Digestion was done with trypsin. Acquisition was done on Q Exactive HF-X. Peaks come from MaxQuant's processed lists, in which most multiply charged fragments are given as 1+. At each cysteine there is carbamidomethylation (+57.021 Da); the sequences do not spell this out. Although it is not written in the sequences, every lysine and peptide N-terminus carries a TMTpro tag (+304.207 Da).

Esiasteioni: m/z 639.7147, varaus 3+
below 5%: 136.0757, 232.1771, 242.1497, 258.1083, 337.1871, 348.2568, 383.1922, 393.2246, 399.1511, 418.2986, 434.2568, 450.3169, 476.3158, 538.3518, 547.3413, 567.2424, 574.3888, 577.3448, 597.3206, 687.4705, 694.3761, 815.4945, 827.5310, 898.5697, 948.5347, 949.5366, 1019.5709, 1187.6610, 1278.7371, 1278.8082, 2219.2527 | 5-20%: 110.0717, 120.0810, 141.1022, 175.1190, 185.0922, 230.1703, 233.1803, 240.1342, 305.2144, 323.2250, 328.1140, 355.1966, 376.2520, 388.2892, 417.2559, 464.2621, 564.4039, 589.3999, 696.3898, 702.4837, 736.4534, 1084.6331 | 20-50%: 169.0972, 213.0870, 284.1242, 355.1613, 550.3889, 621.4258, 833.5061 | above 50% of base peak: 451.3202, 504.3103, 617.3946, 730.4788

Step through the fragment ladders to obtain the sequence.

Charge 3+ and m/z 639.7147 put the neutral mass of the precursor at 1916.122 Da.

y ladder from the C-terminus, baseline water + proton = 19.018:
y1 451.3202: +432.3024 = K(+304.21)
y2 550.3889: +99.0687 = V
y3 621.4258: +71.0369 = A
y4 736.4534: +115.0276 = D
y5 833.5061: +97.0527 = P
y6 948.5347: +115.0286 = D
y7 1019.5709: +71.0362 = A
y9 1187.6610: +168.0901 = possibly A + P (order not shown)
Subtract the last y ion from the whole peptide (MH+): 729.47 = residues left unassigned

b series | from N-terminus | start H+ (1.007):
b1 376.2520: +375.2447 = A with the terminal +304.21
b2 504.3103: +128.0583 = Q
b3 617.3946: +113.0843 = L/I
b4 730.4788: +113.0842 = L/I
b5 827.5310: +97.0522 = P
b6 898.5697: +71.0387 = A
b? 1084.6331: +186.0634 = possibly W, or A + D, or E + G (order not shown)

The match is AQLLPAADPDAVK (calculated mass 1916.123 Da). Note that the steps do not separate L from I.

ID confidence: confident
Explained peaks:
141.1022	int. PA-CO
169.0972	int. PA
185.0922	int. DP-CO
213.0870	int. DP
240.1342	int. PAA
242.1497	int. QL
258.1083	int. AAD
284.1242	int. ADP
305.2144	cleaved tag
328.1140	int. DPD
348.2568	a1
355.1613	int. PAAD
376.2520	b1
383.1922	int. PDAV
399.1511	int. ADPD
417.2559	y5²⁺
451.3202	y1
476.3158	a2
504.3103	b2
550.3889	y2
567.2424	int. PAADPD
589.3999	a3
617.3946	b3
621.4258	y3
702.4837	a4
730.4788	b4
736.4534	y4
815.4945	y5-H2O
827.5310	b5
833.5061	y5
898.5697	b6
948.5347	y6
1019.5709	y7
1084.6331	b8
1187.6610	y9